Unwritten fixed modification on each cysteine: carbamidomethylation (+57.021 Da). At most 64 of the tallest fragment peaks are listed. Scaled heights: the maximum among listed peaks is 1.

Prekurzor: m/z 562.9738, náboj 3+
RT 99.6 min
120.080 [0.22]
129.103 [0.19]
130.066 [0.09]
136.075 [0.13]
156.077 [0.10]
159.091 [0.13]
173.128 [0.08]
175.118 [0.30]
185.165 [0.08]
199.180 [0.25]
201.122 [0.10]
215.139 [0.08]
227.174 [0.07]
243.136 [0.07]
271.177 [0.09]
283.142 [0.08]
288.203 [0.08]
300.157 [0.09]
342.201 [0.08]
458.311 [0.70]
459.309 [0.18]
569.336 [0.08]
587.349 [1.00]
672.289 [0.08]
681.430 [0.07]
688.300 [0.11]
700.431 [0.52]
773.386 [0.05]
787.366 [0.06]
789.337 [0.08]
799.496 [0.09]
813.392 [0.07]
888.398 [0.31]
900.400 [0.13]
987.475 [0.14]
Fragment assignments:
175.12,y1 +R
288.20,y2 +I
458.31,y4 +GL
587.35,y5 +E
700.43,y6 +I
799.50,y7 +V
201.12,b2 +VT
773.39,b6
888.40,b7 +D
987.48,b8 +V
271.18,y2-17
569.34,y5-18
342.20,y6-17^2
173.13,a2
199.18,int(LI-28)
227.17,int(LI)
300.16,int(IEG)
159.09,imm(W)
Proposed sequence: VTKEEWDVIEGLIR
Reliability: 99%
Mods: none
Elemental formula: C76H123N19O24
Theoretical neutral mass: 1685.8988 Da
Precursor mass error: +0.4 ppm
Protein: 2,4-dienoyl-CoA reductase [(3E)-enoyl-CoA-producing], mitochondrial (Decr1, Q64591)
Observed mass: 1685.900 Da
Stretches of unproven order: V1-T2, K3-W6, G11-L12

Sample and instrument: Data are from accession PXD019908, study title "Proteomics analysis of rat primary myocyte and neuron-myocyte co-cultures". Sample from Rattus norvegicus. Sample conditions: material: neonatal cardiomyocyte and sympathetic neuron co-culture cells; treatment: co-culture with sympathetic stellate neurons. Protein cleavage by trypsin. For these measurements the instrument was Q Exactive.